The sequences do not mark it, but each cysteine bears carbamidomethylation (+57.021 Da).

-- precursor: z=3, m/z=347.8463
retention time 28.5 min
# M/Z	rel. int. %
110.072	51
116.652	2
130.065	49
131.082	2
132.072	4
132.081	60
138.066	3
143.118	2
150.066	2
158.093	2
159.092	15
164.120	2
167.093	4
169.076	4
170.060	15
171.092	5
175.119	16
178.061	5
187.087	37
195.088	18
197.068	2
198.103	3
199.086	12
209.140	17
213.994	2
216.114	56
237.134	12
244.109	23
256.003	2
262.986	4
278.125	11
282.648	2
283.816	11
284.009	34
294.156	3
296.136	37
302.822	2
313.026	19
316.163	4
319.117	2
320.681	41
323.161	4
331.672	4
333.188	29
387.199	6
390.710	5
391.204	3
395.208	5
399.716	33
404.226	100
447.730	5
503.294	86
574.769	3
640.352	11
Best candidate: GWTGHVAGTR (prob. 99%)
PTMs: none | Formula: C45H68N16O13 | Mass error: +1.8 ppm | From protein: Nicotinate-nucleotide pyrophosphorylase [carboxylating] (QPRT, Q15274) | Position in protein: 129-138 | Neutral mass: 1040.517 Da | Order not shown by the fragments: G1-W2, T3-G4, G8-T9
Marked peaks:
m/z 404.226: y4
m/z 503.294: y5
m/z 216.114: a2
m/z 110.072: Imm-H
m/z 320.681: y6 2+
m/z 296.136: TGH internal
m/z 399.716: y8 2+
m/z 333.188: y3
m/z 244.109: b2
m/z 195.088: GH internal
m/z 209.140: HV-CO internal
m/z 175.119: y1
m/z 159.092: Imm-W
m/z 237.134: HV internal
m/z 640.352: y6
m/z 278.125: TGH-H2O internal
m/z 387.199: y4-NH3
m/z 395.208: TGHV internal
m/z 390.710: y8-H2O 2+
m/z 316.163: y3-NH3
m/z 167.093: GH-CO internal
m/z 391.204: y8-NH3 2+
m/z 294.156: GHV internal
m/z 158.093: y1-NH3

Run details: The sample analysed here came from Homo sapiens. The technique used to fragment the peptides was HCD.